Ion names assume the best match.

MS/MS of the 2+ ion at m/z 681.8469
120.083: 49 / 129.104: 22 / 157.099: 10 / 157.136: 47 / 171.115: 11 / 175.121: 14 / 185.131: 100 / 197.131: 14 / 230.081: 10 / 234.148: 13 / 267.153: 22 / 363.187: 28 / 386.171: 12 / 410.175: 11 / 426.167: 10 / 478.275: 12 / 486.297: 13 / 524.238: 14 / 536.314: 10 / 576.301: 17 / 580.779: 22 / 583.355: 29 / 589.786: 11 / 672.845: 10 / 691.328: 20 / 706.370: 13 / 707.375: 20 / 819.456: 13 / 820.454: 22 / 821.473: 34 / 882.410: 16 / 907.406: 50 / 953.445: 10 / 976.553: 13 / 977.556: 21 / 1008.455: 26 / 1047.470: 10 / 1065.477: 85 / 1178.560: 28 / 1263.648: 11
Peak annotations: 175.121: y1 | 363.187: y3 | 576.301: y5 | 691.328: y6 | 907.406: y8 | 1008.455: y9 | 1065.477: y10 | 1178.560: y11 | 589.786: y11++ | 185.131: b2 | 1047.470: y10-H2O | 524.238: y10-H2O++ | 580.779: y11-H2O++ | 157.136: a2 | 672.845: prec-H2O++ | 129.104: internal VG-CO | 157.099: internal VG | 171.115: internal LG | 230.081: internal DN | 386.171: internal DNVG
ID: IALGTSEDNVGMR (very high, 99%)
Precursor error: +13.4 ppm; Share of listed intensity explained: 61%; Bond coverage: 8 of 12; Species: Leuconostoc gasicomitatum; Residues whose order the peaks leave open: I1-A2, S6-E7, N9-V10, G11-M12

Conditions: Conditions of this sample: material: bacterial cells; medium: meat simulation medium; time: exponential growth phase. The protease here was trypsin. Fragment spectra were generated by HCD and measured on Q Exactive HF-X.